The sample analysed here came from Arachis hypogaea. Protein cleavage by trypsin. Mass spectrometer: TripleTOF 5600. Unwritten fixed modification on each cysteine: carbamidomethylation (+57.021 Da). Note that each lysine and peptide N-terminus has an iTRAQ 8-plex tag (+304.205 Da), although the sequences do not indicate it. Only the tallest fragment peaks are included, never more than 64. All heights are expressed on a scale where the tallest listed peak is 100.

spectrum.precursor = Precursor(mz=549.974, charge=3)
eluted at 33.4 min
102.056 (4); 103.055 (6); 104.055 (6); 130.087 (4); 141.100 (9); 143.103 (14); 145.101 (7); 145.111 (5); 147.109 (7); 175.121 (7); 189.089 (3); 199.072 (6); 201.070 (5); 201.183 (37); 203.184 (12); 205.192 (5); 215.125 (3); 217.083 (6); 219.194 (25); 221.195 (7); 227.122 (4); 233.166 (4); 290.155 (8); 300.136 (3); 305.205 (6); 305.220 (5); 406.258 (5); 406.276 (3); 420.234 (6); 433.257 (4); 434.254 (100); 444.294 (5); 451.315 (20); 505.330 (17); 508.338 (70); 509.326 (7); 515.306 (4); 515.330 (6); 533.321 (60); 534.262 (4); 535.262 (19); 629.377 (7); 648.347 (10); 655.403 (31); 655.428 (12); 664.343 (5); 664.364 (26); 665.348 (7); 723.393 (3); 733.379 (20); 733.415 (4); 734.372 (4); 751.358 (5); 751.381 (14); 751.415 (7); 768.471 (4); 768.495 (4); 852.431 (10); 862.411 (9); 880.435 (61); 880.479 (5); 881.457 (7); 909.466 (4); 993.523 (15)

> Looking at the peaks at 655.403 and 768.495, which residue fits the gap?
The residue matching the gap of 113.092 is leucine or isoleucine (L/I), residue mass 113.084.

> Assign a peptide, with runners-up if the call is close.
1. EVMSELFGK (prob. 99%)

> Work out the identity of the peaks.
| m/z | ion |
|---|---|
| 451.315 | y1 |
| 508.338 | y2 |
| 655.403 | y3 |
| 768.495 | y4 |
| 434.254 | b1 |
| 533.321 | b2 |
| 664.364 | b3 |
| 751.381 | b4 |
| 880.435 | b5 |
| 993.523 | b6 |
| 515.306 | b2-H2O |
| 733.379 | b4-H2O |
| 862.411 | b5-H2O |
| 406.258 | a1 |
| 505.330 | a2 |
| 723.393 | a4 |
| 199.072 | int. SE-H2O |
| 217.083 | int. SE |
| 102.056 | imm. E |
| 104.055 | imm. M |

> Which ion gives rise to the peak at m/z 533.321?
Peak at m/z 533.321, assigned b2: the first 2 residues (EV), charge 1+.

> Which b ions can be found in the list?
b1, b2, b3, b4, b5 and b6.